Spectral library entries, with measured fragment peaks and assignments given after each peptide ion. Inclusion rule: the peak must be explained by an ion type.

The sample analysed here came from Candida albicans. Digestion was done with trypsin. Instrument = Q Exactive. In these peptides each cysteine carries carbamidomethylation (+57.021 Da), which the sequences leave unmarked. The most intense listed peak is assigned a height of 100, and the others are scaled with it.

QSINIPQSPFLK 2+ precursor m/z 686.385
  425.214, int 7 "b4-H2O"
  426.197, int 11 "b4-NH3"
  504.319, int 12 "y4"
  538.299, int 6 "b5-H2O"
  539.283, int 13 "b5-NH3"
  591.354, int 8 "y5"
  816.462, int 100 "y7"
  929.549, int 7 "y8"
  1043.607, int 15 "y9"
  1156.681, int 8 "y10"
ID confidence: 0.99

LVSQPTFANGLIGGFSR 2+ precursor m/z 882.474
  175.119, int 7 "y1"
  185.165, int 28 "a2"
  213.160, int 24 "b2"
  216.099, int 12 "internal-SQ"
  221.129, int 10 "internal-TF-CO"
  249.124, int 9 "internal-TF"
  523.263, int 22 "y5"
  636.349, int 15 "y6"
  668.858, int 8 "y13++"
  806.453, int 33 "y8"
  920.499, int 20 "y9"
  991.535, int 35 "y10"
  1138.605, int 23 "y11"
  1239.647, int 10 "y12"
  1319.687, int 14 "y13-NH3"
  1336.707, int 76 "y13"
  1337.701, int 100 "y13 iso1"
  1446.758, int 12 "y14-H2O"
ID confidence: 0.99

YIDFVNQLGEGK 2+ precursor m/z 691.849
  204.134, int 4 "y2"
  235.108, int 3 "internal-DF-CO"
  249.160, int 46 "a2"
  263.103, int 4 "internal-DF"
  277.154, int 7 "b2"
  390.198, int 9 "y4"
  392.181, int 9 "b3"
  503.280, int 6 "y5"
  631.346, int 4 "y6"
  728.358, int 3 "y7-NH3"
  745.382, int 24 "y7"
  844.448, int 12 "y8"
  991.524, int 24 "y9"
  1089.525, int 9 "y10-NH3"
  1106.547, int 100 "y10"
ID confidence: 0.99